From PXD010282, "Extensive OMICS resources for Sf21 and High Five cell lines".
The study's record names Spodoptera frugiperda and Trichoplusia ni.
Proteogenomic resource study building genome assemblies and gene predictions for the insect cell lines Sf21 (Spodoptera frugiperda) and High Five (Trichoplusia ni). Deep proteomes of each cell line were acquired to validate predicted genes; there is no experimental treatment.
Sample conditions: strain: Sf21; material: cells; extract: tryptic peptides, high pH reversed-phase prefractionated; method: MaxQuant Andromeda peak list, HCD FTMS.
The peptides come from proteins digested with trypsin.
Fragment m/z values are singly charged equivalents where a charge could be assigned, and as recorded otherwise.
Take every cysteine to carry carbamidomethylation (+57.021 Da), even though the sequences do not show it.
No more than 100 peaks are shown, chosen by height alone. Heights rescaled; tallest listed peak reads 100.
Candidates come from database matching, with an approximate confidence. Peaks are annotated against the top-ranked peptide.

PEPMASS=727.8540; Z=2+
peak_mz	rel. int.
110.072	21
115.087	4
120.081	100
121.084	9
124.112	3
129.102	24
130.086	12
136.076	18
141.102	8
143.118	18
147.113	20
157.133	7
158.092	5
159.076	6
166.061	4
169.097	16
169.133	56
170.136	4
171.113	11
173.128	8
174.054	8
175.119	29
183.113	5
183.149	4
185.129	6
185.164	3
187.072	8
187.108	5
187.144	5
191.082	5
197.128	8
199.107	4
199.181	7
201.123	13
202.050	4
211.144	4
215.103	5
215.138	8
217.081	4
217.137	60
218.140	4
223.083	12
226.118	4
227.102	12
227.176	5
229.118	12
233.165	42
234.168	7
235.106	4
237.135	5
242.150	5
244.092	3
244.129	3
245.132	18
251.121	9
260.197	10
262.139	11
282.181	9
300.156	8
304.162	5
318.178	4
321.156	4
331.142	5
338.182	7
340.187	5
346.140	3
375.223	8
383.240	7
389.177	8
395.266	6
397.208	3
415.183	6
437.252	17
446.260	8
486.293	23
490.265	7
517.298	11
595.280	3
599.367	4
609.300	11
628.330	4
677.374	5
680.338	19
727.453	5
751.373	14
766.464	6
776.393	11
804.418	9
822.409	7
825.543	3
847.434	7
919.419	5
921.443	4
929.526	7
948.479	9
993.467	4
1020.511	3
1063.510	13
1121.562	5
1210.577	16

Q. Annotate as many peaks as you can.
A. 147.113 y1, 262.139 y2, 375.223 y3, 446.260 y4, 517.298 y5, 776.393 y7, 847.434 y8, 948.479 y9, 1063.510 y10, 1210.577 y11, 245.132 b2, 129.102 y1-18, 130.086 y1-17, 244.129 y2-18, 628.330 y6-17, 217.137 a2, 300.156 internal-ALD, 331.142 internal-AMQ, 120.081 imm. F, 121.084 imm. F isotope, 218.140 a2 isotope

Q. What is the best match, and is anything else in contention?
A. IMFDTAMQAALDK
Confidence: confident, 99%